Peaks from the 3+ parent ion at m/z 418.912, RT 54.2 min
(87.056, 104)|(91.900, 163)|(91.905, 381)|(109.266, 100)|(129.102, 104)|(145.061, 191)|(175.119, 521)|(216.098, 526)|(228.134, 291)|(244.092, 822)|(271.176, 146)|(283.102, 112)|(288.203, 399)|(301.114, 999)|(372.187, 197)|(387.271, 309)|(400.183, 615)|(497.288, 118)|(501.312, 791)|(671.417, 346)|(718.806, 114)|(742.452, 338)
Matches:
1) (cam)-DAGVIAGLNVLR, probability 0.70
2) other, probability 0.30
Precursor neutral mass: 1253.714 Da
Labelled peaks: {"175.119": "y1", "288.203": "y2", "387.271": "y3", "501.312": "y4", "671.417": "y6", "742.452": "y7", "244.092": "b2", "301.114": "b3", "400.183": "b4", "271.176": "y2-NH3", "283.102": "b3-H2O", "145.061": "a1", "216.098": "a2", "372.187": "a4", "228.134": "int. LN", "87.056": "immonium N"}

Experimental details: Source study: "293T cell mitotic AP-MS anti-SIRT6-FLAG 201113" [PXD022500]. The sample was taken from Homo sapiens. Conditions of this sample: strain: HEK293T; material: cells; treatment: paclitaxel (mitotic arrest); time: mitosis; medium: DMEM with 10% fetal bovine serum; extract: anti-FLAG immunoprecipitation, in-gel digest. Digestion was done with trypsin. Spectra were acquired by HCD fragmentation; the instrument was Q Exactive HF.